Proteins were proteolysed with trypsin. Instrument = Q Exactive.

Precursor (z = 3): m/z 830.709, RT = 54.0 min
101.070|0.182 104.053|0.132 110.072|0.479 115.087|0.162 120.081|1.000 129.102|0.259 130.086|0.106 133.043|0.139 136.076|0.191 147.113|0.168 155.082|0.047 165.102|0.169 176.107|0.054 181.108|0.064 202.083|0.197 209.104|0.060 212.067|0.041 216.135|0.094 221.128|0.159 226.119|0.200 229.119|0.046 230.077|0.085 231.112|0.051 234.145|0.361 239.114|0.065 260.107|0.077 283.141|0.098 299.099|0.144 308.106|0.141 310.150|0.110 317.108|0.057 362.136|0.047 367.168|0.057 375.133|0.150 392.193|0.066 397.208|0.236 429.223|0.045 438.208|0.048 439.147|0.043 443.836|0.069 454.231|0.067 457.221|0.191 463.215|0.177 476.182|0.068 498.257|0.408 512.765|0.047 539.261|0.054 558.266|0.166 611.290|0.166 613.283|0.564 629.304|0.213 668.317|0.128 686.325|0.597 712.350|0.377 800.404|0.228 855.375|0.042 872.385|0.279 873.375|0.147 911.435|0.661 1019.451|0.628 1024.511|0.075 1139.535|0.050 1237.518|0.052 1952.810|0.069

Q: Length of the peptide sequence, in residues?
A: 22 residues in total.

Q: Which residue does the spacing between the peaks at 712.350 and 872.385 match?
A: A residue mass of 160.031, that of cysteine (C) with carbamidomethylation, matches the observed gap of 160.035.

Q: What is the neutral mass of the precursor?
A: In daltons, 2489.105, from (m/z − 1.00728) × 3.

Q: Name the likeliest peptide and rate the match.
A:
1) FTAHTAGPQLDNSMFC(+57.02)VDTYSK | confident

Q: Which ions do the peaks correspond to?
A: Q immonium (101.070), M immonium (104.053), H immonium (110.072), F immonium (120.081), y1-H2O (129.102), y1-NH3 (130.086), C(cam) immonium (133.043), Y immonium (136.076), y1 (147.113), internal GP (155.082), internal AH-CO (181.108), internal NS (202.083), internal AH (209.104), y2-H2O (216.135), a2 (221.128), internal PQ (226.119), internal LD (229.119), internal DN (230.077), b2-H2O (231.112), y2 (234.145), internal HT (239.114), internal C(+57.02)V (260.107), internal GPQ (283.141), internal DNS-H2O (299.099), internal FC(+57.02) (308.106), internal TAH (310.150), internal DNS (317.108), internal C(+57.02)VD (375.133), b8++ (392.193), y3 (397.208), a4 (429.223), internal MFC(+57.02) (439.147), internal PQLD (454.231), b4 (457.221), internal C(+57.02)VDT (476.182), y4 (498.257), b10++ (512.765), b5 (558.266), b6-H2O (611.290), y5 (613.283), b6 (629.304), b7-H2O (668.317), b7 (686.325), y6 (712.350), y7 (872.385), b9 (911.435), y8 (1019.451), b10 (1024.511), b11 (1139.535), y10 (1237.518)

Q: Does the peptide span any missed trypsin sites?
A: Zero missed sites.

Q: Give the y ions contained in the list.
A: y1, y2, y3, y4, y5, y6, y7, y8 and y10.

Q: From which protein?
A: Bacterial repeat domain-containing protein (FUT82_15420, A0AAE6IWE7, Treponema phagedenis), residues 300 to 321; number of other genes with the same peptide: 1.